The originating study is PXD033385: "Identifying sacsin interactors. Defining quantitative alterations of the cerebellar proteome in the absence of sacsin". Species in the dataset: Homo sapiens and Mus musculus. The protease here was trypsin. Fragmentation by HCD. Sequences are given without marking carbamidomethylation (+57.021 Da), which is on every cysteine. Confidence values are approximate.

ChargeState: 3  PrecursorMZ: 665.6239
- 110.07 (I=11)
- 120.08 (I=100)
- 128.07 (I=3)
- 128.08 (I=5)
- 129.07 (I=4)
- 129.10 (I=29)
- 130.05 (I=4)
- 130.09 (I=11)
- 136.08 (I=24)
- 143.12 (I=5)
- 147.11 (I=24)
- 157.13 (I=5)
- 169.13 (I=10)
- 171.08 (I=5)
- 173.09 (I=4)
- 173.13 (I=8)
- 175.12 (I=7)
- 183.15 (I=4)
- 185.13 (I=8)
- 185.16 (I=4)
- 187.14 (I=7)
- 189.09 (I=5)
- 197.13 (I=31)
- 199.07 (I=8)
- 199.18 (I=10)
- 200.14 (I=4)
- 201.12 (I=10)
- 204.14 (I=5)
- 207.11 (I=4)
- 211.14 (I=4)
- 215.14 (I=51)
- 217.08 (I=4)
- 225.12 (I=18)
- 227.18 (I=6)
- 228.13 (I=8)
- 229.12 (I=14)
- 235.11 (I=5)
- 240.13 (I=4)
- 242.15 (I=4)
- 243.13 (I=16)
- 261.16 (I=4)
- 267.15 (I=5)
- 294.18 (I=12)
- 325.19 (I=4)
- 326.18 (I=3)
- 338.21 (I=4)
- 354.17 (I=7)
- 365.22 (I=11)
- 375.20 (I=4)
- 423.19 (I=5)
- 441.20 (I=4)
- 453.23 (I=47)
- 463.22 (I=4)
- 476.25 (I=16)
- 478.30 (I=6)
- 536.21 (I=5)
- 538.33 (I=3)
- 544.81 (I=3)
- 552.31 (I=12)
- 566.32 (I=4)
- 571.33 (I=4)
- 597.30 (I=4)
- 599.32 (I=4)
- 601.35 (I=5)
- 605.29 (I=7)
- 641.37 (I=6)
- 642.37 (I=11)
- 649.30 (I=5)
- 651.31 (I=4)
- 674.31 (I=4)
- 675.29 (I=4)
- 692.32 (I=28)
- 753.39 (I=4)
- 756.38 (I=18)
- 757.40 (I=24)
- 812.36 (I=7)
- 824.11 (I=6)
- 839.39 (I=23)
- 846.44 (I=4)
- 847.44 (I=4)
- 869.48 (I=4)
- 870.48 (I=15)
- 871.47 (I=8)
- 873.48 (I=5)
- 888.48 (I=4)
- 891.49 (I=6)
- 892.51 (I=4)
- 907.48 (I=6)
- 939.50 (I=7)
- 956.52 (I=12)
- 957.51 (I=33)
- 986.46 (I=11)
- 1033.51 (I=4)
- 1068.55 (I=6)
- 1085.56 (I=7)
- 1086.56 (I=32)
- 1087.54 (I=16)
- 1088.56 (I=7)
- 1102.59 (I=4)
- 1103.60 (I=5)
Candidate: INDDDSFTTFFSETGNGK
Match confidence: 99%
Modifications: none
Chemical formula: C86H123N21O34
Monoisotopic mass: 1993.8541 Da
Precursor mass error: -2.1 ppm
Matched intensity: 27%
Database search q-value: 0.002
Explained peaks: 147.11: y1, 204.14: y2, 375.20: y4, 476.25: y5, 605.29: y6, 692.32: y7, 839.39: y8, 986.46: y9, 228.13: b2, 129.10: y1-H2O, 130.09: y1-NH3, 674.31: y7-H2O, 675.29: y7-NH3, 200.14: a2, 120.08: F immonium